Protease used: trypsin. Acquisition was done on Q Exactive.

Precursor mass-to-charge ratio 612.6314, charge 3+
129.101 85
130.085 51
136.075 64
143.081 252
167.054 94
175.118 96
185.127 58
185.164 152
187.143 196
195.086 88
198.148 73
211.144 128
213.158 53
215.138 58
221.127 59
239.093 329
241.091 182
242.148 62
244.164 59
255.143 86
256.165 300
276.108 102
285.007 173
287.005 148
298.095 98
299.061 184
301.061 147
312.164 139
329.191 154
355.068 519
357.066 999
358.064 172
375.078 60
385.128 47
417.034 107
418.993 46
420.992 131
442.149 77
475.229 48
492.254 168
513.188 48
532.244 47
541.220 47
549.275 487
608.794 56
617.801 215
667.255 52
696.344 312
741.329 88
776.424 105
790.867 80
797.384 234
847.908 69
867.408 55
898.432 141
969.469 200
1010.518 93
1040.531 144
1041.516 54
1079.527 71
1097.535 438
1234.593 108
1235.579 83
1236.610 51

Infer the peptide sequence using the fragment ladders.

The precursor sits at m/z 612.6314 with charge 3+, so the neutral mass is 1834.872 Da.

Beginning at water plus a proton (19.018), read the y ions from the C-terminus:
y1 175.118: +156.100 = R
y3 329.191: +154.073 = possibly G + P
y4 492.254: +163.063 = Y
y5 549.275: +57.021 = G
y6 696.344: +147.069 = F
y7 797.384: +101.040 = T
y8 898.432: +101.048 = T
y9 969.469: +71.037 = A
y? 1097.535: +128.066 = possibly Q, or A + G
y? 1234.593: +137.058 = H
From the last y ion up to MH+: 601.29 = an unresolved gap

b ladder (N-terminus first), start = proton (1.007):
b2 143.081: +142.074 = a gap consistent with A + A
b3 256.165: +113.084 = L/I
b? 867.408: +611.243 = an unresolved gap

b 256.165 plus y 1234.593 differs from the neutral mass plus two protons by 346.13 = possibly C(+57.02) + W

Putting the steps together: [gap 142.074]L[gap 346.13]H[gap 128.066]ATTFGY[gap 154.073]R. This is not a full sequence. Mass does not tell L from I, so L stands for either.

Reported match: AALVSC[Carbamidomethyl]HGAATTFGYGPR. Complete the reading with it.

Gap 142.074 -> AA (142.074)
Gap 346.13 -> VSC[Carbamidomethyl] (346.131)
Gap 128.066 -> GA (128.059)
Gap 154.073 -> GP (154.074)
The whole peptide comes to 1834.878 Da, against 1834.872 measured.

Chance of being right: 0.99
Annotated peaks: 175.118 is y1 | 329.191 is y3 | 492.254 is y4 | 549.275 is y5 | 696.344 is y6 | 797.384 is y7 | 898.432 is y8 | 969.469 is y9 | 1097.535 is y11 | 1234.593 is y12 | 617.801 is y12++ | 741.329 is y14++ | 790.867 is y15++ | 143.081 is b2 | 256.165 is b3 | 867.408 is b9 | 255.143 is y2-NH3 | 312.164 is y3-NH3 | 475.229 is y4-NH3 | 532.244 is y5-NH3 | 1079.527 is y11-H2O | 608.794 is y12-H2O++ | 185.127 is int. AL | 185.164 is int. LV-CO | 195.086 is int. HG | 213.158 is int. LV | 298.095 is int. C[Carbamidomethyl]H | 385.128 is int. SC[Carbamidomethyl]H | 442.149 is int. SC[Carbamidomethyl]HG | 136.075 is immonium Y